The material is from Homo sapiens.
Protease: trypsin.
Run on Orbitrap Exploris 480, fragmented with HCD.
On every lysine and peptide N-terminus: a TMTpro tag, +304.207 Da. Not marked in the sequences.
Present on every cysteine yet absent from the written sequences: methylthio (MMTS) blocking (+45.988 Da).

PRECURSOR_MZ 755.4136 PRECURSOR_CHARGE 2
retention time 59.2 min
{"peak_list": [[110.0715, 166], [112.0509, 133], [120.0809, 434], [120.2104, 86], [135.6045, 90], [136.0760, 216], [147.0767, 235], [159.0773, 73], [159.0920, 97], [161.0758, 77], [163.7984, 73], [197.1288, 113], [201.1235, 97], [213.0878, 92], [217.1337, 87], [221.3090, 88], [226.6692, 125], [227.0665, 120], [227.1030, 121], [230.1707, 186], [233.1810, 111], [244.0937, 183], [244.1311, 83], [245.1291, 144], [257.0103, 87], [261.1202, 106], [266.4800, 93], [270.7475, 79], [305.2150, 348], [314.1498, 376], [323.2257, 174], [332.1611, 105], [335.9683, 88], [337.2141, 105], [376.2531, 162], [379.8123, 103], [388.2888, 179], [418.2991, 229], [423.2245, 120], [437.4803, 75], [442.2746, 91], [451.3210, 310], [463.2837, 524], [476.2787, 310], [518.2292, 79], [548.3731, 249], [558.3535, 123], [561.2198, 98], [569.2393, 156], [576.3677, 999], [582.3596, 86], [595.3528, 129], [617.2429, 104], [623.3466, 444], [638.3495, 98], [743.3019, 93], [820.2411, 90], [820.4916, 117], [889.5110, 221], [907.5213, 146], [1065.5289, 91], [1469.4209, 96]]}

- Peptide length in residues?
  12 amino acid residues.

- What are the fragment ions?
  b3 = 576.3677; b2 = 463.2837; F immonium = 120.0809; internal PFS-H2O = 314.1498; intact tag = 305.2150; a3 = 548.3731; y1 = 147.0767; b6-H2O = 889.5110; y2-NH3 = 244.0937; b1 = 376.2531; b6 = 907.5213; b3-H2O = 558.3535; b5 = 820.4916; y2 = 261.1202; internal PFS = 332.1611; internal VGS = 244.1311

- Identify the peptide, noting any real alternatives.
  ASIPFSVVGSNQ 99%

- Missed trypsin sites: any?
  None present.